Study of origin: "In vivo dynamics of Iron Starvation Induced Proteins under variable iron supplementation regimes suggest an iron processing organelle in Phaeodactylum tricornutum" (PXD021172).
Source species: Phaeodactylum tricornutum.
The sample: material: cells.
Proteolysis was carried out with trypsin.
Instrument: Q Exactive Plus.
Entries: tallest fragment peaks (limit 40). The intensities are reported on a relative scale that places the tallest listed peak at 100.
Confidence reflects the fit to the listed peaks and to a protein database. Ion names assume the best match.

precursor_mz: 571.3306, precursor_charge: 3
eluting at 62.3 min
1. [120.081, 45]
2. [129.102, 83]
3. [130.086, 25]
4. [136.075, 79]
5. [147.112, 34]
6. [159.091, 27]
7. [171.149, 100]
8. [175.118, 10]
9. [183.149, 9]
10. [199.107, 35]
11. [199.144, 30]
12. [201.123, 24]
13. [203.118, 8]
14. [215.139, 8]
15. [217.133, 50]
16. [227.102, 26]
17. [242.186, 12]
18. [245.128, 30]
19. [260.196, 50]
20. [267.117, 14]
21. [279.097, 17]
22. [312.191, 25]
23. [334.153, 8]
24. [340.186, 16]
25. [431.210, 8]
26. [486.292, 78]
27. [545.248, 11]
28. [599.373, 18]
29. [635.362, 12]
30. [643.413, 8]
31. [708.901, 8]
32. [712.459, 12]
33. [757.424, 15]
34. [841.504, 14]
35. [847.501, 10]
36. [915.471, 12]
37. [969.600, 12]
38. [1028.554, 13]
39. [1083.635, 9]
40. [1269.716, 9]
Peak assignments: none
Interpretation: unidentified